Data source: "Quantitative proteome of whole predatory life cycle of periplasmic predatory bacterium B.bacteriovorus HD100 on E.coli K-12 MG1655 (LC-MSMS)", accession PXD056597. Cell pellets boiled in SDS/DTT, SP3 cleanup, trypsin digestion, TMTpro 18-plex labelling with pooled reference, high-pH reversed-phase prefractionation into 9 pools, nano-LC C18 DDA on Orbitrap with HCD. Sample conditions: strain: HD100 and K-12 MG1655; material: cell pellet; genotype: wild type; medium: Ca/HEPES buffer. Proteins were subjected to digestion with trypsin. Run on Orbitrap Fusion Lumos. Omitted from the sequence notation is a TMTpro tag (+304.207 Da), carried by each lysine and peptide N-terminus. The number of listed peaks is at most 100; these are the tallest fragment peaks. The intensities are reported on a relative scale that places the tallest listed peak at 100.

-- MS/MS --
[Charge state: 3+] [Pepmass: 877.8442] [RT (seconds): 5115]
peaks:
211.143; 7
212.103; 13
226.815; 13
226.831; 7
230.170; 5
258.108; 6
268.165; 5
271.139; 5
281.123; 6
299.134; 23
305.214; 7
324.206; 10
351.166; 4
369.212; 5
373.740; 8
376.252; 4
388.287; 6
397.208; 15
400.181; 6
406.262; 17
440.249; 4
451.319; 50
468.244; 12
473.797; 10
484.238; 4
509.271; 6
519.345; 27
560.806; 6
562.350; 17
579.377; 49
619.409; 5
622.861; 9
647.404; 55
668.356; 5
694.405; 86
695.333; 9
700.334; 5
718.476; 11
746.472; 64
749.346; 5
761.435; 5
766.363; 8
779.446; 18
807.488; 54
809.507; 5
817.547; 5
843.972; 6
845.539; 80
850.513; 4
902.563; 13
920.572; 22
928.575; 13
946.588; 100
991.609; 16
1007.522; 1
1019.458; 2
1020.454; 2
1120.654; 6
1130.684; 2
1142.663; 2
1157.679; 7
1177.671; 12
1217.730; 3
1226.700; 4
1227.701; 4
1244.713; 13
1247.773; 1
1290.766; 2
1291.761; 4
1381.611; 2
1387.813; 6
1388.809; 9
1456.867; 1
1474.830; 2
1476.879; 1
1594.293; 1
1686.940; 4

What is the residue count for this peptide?
It has 19 residues.

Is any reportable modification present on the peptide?
None to report.

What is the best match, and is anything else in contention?
TIQVVTPNSPLGEALLDQK 0.99

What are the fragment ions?
int PL (211.143); int PN (212.103); int GEA (258.108); int PLG (268.165); int PNS-H2O (281.123); int PNS (299.134); whole tag (305.214); int PLGE (397.208); int TPNS (400.181); b1 (406.262); y1 (451.319); int PLGEA (468.244); int PNSPL (509.271); b2 (519.345); y2-NH3 (562.350); y2 (579.377); a3 (619.409); b3 (647.404); y3 (694.405); a4 (718.476); b4 (746.472); y4 (807.488); a5 (817.547); b5 (845.539); y5-H2O (902.563); y5 (920.572); b6-H2O (928.575); b6 (946.588); y6 (991.609); y7 (1120.654); b8 (1157.679); y8 (1177.671); b9-H2O (1226.700); b9-H2O isotope (1227.701); b9 (1244.713); y9 (1290.766); y10 (1387.813); y10 isotope (1388.809); y11 (1474.830)

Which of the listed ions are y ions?
y1, y2, y3, y4, y5, y6, y7, y8, y9, y10 and y11.

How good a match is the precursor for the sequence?
Theory gives m/z 877.8453; the error is then -1.2 ppm.

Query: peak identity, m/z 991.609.
The peak at m/z 991.609 comes from y6, that is, the last 6 residues (ALLDQK), charge 1+.

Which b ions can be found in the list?
b1, b2, b3, b4, b5, b6, b8 and b9.